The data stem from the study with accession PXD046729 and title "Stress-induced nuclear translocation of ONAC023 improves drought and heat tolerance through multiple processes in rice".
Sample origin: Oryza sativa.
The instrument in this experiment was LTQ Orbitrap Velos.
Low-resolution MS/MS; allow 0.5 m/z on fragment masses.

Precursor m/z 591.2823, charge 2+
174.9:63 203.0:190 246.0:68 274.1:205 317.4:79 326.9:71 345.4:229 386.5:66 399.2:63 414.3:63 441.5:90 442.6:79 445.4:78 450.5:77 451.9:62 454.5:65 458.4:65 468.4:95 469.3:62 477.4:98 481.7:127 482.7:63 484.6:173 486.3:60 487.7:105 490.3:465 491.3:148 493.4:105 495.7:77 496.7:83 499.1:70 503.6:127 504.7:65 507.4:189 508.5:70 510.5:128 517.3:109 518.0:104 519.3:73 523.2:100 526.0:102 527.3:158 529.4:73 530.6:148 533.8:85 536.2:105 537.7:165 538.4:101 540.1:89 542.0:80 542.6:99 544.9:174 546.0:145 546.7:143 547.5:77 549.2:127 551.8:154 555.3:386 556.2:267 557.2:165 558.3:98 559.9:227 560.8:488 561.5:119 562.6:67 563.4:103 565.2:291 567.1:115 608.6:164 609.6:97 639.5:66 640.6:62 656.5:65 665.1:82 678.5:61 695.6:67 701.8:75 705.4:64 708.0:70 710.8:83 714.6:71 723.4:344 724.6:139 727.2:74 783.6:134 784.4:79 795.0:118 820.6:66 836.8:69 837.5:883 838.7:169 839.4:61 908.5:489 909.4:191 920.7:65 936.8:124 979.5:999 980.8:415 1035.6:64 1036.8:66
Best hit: SDASVS(ph)PLVGK(ac)
Confidence: 0.60
Competing matches: SDAS(ph)VSPLVGK(ac) - 0.35
These differ only in where the modification sits.
Peak assignments (first sequence): b2 at 203.0; b3 at 274.1; y3 at 345.4; y4 at 458.4; y9^2 at 490.3; b6-H3PO4 at 529.4; y5-NH3 at 538.4; y5 at 555.3; y7-H3PO4 at 723.4; y7-H3PO4 isotope at 724.6; b8 at 837.5; b8 isotope at 838.7; y8 at 908.5; y8 isotope at 909.4; y9 at 979.5